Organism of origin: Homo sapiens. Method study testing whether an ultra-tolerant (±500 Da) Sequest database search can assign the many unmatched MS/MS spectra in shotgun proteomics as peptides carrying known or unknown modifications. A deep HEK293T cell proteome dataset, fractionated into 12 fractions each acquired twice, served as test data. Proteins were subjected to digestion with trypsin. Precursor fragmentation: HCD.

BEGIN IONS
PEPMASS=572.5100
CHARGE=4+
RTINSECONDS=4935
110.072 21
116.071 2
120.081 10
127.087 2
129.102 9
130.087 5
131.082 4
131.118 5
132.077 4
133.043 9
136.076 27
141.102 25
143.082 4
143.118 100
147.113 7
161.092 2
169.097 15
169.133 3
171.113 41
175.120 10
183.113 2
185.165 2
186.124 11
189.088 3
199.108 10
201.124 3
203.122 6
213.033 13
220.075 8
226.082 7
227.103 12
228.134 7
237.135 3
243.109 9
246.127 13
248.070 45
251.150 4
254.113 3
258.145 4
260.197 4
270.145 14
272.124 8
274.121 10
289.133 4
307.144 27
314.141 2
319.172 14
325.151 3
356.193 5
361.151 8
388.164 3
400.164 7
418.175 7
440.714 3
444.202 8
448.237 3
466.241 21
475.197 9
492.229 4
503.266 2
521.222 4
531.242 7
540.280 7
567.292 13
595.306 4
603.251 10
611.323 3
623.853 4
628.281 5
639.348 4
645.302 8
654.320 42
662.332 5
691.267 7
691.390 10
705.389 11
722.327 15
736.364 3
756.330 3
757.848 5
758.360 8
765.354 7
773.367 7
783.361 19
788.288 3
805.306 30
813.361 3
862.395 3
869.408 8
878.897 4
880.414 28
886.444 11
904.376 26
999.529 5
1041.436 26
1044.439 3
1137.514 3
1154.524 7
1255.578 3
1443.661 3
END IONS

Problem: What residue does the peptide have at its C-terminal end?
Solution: Lysine, i.e. K.

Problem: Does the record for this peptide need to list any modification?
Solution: Yes, record carbamidomethylation on C4, carbamidomethylation on C16 and carbamidomethylation on C19.

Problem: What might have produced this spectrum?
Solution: AVSC(cam)LNQASTTLHVNC(cam)SHC(cam)K, probability 0.90

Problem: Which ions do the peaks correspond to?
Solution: 110.072 -> immonium H | 129.102 -> y1-H2O+ | 130.087 -> y1-NH3+ | 133.043 -> immonium C(cam) | 143.118 -> a2+ | 147.113 -> y1+ | 171.113 -> b2+ | 258.145 -> b3+ | 289.133 -> y2-H2O+ | 307.144 -> y2+ | 356.193 -> int LNQ | 388.164 -> int C(cam)LN | 400.164 -> b4-H2O+ | 418.175 -> b4+ | 444.202 -> y3+ | 475.197 -> int SC(cam)LN | 521.222 -> y8++ | 531.242 -> y4+ | 628.281 -> y10++ | 645.302 -> b6+ | 691.267 -> y5+ | 722.327 -> y12++ | 756.330 -> b7-NH3+ | 757.848 -> y13++ | 773.367 -> b7+ | 788.288 -> y6-NH3+ | 805.306 -> y6+ | 813.361 -> y14-NH3++ | 904.376 -> y7+ | 1041.436 -> y8+ | 1154.524 -> y9+ | 1255.578 -> y10+ | 1443.661 -> y12+

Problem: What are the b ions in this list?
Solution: b2, b3, b4, b6 and b7.

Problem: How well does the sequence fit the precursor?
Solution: The mass error is -8.5 ppm, as the calculated m/z is 572.5149.